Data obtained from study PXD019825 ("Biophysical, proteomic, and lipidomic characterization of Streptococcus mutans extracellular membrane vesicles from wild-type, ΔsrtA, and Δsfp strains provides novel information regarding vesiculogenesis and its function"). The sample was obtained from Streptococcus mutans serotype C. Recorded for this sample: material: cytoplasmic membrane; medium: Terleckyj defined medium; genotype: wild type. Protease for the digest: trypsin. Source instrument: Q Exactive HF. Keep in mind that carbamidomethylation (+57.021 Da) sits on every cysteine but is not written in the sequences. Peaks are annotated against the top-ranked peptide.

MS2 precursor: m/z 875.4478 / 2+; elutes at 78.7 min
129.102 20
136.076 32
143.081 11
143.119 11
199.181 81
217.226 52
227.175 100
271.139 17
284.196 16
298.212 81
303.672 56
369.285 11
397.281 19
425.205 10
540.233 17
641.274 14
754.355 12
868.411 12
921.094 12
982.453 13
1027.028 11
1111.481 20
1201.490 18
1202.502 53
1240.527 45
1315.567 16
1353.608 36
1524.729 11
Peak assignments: {"y3": 425.205, "y4": 540.233, "y5": 641.274, "y6": 754.355, "y7": 868.411, "y8": 982.453, "y9": 1111.481, "y10": 1240.527, "y11": 1353.608, "b2": 227.175, "b3": 298.212, "b4": 397.281, "y1-H2O": 129.102, "a2": 199.181, "a4": 369.285, "internal-IAV": 284.196, "immonium Y": 136.076}
Suggested sequence: LIAVIEENNLTDYDK - 99%
Monoisotopic mass: 1748.8832 Da
Bonds covered: 11 of 14
Stretches of unproven order: Y13-K15